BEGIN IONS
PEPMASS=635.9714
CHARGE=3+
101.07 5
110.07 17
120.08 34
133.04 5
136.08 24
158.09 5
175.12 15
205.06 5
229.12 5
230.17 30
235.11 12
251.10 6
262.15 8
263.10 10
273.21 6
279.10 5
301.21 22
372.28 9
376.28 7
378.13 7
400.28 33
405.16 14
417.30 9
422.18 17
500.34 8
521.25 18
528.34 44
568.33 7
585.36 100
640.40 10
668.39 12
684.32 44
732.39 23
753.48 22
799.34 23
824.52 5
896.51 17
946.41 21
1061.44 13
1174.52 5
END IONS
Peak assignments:
175.12	y1 +R
262.15	y2 +S
422.18	y3 +C(+57.02)
521.25	y4 +V
684.32	y5 +Y
799.34	y6 +D
946.41	y7 +F
1061.44	y8 +D
1174.52	y9 +L
301.21	b1 +(+229.16)-A
400.28	b2 +V
528.34	b3 +Q
585.36	b4 +G
732.39	b5 +M(+15.99)
158.09	y1-NH3
405.16	y3-NH3
568.33	b4-NH3
668.39	b5-CH4SO
896.51	b7-CH4SO
273.21	a1
372.28	a2
500.34	a3
205.06	internal GM(+15.99)
229.12	internal LD
235.11	internal DF-CO
251.10	internal DY-CO
263.10	internal DF
279.10	internal DY
378.13	internal DFD
101.07	Imm-Q
120.08	Imm-F
133.04	Imm-C(cam)
136.08	Imm-Y
230.17	tag ion
Suggested sequence: (+229.16)-AVQGM(+15.99)LDFDYVC(+57.02)SR
Reliability: 0.99
Monoisotopic mass: 1904.8964 Da; Precursor mass error: -2.1 ppm; Matched intensity: 90%; Bonds covered: 13 of 13; Organism: Homo sapiens; Precursor neutral mass: 1904.892 Da

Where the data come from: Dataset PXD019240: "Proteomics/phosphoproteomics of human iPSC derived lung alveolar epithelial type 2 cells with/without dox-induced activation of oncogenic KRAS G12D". The biological material was derived from Homo sapiens. The digest was prepared with trypsin. Instrument = Q Exactive HF-X. The software merged each recognised isotope cluster into one peak at charge 1.